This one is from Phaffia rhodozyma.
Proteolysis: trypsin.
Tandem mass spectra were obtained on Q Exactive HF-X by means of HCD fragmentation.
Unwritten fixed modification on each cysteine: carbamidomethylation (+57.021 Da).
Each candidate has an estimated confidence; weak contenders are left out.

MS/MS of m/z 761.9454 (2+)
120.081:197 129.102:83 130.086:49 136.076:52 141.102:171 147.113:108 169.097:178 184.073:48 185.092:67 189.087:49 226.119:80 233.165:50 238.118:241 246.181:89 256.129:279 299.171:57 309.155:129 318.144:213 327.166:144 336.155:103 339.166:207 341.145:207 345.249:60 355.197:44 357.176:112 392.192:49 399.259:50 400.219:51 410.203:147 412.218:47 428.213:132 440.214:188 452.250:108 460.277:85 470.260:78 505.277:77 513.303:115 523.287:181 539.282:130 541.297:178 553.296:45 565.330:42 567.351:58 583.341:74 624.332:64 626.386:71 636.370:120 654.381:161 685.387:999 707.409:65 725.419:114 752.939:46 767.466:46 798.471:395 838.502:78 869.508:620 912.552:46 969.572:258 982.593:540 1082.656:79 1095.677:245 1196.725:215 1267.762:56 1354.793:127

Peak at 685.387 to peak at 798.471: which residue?
The spacing of 113.084 matches leucine or isoleucine (L/I), whose residue mass is 113.084.

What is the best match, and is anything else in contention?
APSATLLALPQDVVK
Confidence in the match: 99%

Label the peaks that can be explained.
y1-H2O: 129.102
y1-NH3: 130.086
a2: 141.102
y1: 147.113
b2: 169.097
PS internal: 185.092
PQ internal: 226.119
b3-H2O: 238.118
y2: 246.181
b3: 256.129
a4: 299.171
b4-H2O: 309.155
b4: 327.166
PQD internal: 341.145
y3: 345.249
PSAT internal: 357.176
ATLL internal: 399.259
a5: 400.219
b5-H2O: 410.203
b5: 428.213
PQDV internal: 440.214
y4: 460.277
PSATL internal: 470.260
a6: 513.303
b6-H2O: 523.287
PQDVV internal: 539.282
b6: 541.297
PSATLL internal: 583.341
a7: 626.386
b7-H2O: 636.370
b7: 654.381
y6: 685.387
b8-H2O: 707.409
b8: 725.419
p-H2O++: 752.939
y7: 798.471
b9: 838.502
y8: 869.508
y9: 982.593
y10: 1095.677
y11: 1196.725
y12: 1267.762
y13: 1354.793

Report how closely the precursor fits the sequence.
Calculation gives m/z 761.9456, hence an error of -0.3 ppm.

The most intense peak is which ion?
You are looking at y6 at m/z 685.387, which corresponds to the last 6 residues (PQDVVK), charge 1+.

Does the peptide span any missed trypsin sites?
None present.